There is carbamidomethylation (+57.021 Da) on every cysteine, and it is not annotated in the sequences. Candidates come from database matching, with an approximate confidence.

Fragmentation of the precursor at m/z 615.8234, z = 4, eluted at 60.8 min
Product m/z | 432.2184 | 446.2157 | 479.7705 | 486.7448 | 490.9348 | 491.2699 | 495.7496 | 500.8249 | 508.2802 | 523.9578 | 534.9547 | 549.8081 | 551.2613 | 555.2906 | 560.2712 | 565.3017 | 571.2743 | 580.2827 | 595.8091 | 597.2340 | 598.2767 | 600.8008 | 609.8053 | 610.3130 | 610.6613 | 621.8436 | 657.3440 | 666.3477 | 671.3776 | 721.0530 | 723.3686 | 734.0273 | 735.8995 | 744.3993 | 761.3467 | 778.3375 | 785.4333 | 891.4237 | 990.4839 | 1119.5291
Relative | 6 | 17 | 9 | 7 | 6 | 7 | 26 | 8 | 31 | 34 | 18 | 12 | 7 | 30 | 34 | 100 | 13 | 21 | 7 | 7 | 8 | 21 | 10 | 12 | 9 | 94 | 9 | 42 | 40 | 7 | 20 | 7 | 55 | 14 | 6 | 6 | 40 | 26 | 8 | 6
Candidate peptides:
1. TKATCDTIVEVLNGGDATKPRTL [0.90]
Mods: only the fixed ones | Chemical formula: C103H178N30O37S | Calculated monoisotopic mass: 2459.2690 Da | Mass error: -1.8 ppm | Explained intensity: 78% | Backbone bonds with an ion: 8 of 22 | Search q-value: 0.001
Explained peaks: 479.7705 y_9++, 508.2802 y_10++, 565.3017 y_11++, 621.8436 y_12++, 671.3776 y_13++, 735.8995 y_14++, 490.9348 y_14+++, 785.4333 y_15++, 523.9578 y_15+++, 778.3375 b_7+, 891.4237 b_8+, 446.2157 b_8++, 990.4839 b_9+, 495.7496 b_9++, 1119.5291 b_10+, 560.2712 b_10++, 609.8053 b_11++, 666.3477 b_12++, 723.3686 b_13++, 486.7448 b_9-H2O++, 551.2613 b_10-H2O++, 600.8008 b_11-H2O++, 657.3440 b_12-H2O++, 491.2699 y_14+++ M+1

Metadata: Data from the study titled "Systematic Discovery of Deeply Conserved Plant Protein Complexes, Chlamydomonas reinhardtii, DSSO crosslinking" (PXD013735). Species: Chlamydomonas reinhardtii. Recorded for this sample: run type: fraction series; strain: UTEX 90; material: whole-cell native extract; treatment: DSSO crosslinking (0.5 mM, 1 hour); extract: size exclusion chromatography fraction of native extract; fraction: SEC fraction 15. The proteins had been digested by chymotrypsin. MS instrument: Orbitrap Fusion Lumos | fragmentation: CID.